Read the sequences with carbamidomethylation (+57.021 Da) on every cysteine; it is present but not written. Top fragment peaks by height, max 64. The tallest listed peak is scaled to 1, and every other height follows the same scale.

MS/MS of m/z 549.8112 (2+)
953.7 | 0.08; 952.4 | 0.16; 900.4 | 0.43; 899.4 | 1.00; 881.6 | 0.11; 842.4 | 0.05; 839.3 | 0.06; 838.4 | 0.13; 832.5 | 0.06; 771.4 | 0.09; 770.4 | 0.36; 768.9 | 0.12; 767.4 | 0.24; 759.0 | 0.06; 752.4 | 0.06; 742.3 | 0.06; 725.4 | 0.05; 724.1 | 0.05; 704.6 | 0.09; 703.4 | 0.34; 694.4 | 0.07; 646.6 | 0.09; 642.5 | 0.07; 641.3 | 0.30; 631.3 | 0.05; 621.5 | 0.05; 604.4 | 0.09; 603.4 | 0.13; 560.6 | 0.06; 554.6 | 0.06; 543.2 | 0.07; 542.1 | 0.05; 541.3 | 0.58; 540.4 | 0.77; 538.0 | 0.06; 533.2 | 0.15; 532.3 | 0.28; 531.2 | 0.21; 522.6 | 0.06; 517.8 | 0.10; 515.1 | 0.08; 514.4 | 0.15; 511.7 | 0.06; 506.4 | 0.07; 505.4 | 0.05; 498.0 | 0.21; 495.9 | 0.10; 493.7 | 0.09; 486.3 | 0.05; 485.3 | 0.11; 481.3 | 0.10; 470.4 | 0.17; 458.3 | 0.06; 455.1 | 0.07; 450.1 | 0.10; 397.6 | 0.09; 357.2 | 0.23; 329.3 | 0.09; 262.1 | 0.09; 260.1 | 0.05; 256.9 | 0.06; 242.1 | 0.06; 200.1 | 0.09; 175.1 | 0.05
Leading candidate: AKEEGNLPLK
Probability correct: 0.99
Mods: none
Formula: C48H83N13O16
Precursor mass error: -0.2 ppm
Bond coverage: 9 of 9
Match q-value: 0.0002
Source protein: 6-phosphogluconate dehydrogenase, decarboxylating (KP509_10G059500, A0A8T2TWB1)
Protein positions: 50-59
Precursor neutral mass: 1097.608 Da
Order taken from the database: none
Fragment matches: [(200.1, "b2"), (242.1, "y2-H2O"), (260.1, "y2"), (357.2, "y3"), (450.1, "y8^2+"), (458.3, "b4"), (470.4, "y4"), (514.4, "y9^2+"), (515.1, "b5"), (540.4, "parent-H2O^2+"), (641.3, "y6"), (742.3, "b7"), (752.4, "y7-H2O"), (770.4, "y7"), (771.4, "y7 isotope"), (899.4, "y8"), (900.4, "y8 isotope"), (952.4, "b9")]

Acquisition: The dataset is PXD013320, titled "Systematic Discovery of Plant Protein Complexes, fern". The analysed material came from Ceratopteris richardii. Sample conditions: run type: fraction series; material: frond extract; extract: native extract, size exclusion chromatography. The enzyme used for digestion was trypsin. Spectrometer: Orbitrap Fusion. Fragments were measured at unit resolution, so match them within 0.5 m/z.